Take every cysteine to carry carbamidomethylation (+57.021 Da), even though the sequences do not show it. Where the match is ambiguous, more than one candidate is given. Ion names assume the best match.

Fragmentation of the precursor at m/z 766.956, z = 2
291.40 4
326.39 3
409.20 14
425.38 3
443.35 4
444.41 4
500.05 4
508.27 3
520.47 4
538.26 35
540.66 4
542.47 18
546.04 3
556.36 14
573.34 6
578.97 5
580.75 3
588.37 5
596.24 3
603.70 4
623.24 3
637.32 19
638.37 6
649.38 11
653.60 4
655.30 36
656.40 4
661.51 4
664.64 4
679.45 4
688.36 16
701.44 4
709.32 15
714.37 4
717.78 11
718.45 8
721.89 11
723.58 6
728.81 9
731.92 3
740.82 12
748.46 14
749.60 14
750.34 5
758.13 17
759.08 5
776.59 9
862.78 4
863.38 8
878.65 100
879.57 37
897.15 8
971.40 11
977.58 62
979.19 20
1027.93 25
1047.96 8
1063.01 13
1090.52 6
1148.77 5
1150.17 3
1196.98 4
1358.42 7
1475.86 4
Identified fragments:
425.38 b4-H2O
443.35 b4
538.26 b5-H2O
546.04 y10^2
556.36 b5
637.32 b6-H2O
655.30 b6
656.40 b6 13C
717.78 y13^2
758.13 prec-H2O^2
878.65 y8
879.57 y8 13C
977.58 y9
1148.77 b11
Rank 1: VIQ(+0.98)TIVPPEAVLPR, confident
Bond coverage: 5 of 13
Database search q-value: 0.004
Protein: Phytase-like domain-containing protein (M408DRAFT_6128, A0A0C3BKR2)
Organism: Serendipita vermifera
Observed mass: 1531.897 Da
Order taken from the database: I2-T4, P7-V11, L12-R14

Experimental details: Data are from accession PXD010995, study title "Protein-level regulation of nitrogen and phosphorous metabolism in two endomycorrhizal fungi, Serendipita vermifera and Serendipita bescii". Species sampled: Serendipita vermifera MAFF 305830. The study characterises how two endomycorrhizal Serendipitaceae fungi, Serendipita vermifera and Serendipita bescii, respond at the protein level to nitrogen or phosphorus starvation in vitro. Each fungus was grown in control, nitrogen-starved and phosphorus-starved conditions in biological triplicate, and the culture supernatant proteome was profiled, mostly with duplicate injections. Fungal material lysed in SDS buffer, proteins TCA-precipitated, denatured, reduced and trypsin-digested; peptides analysed by two-dimensional LC-MS/MS on an LTQ Orbitrap. The sample: method: 2D LC-MS/MS, LTQ Orbitrap. Proteins were subjected to digestion with trypsin. Fragment m/z values are accurate only to about 0.5.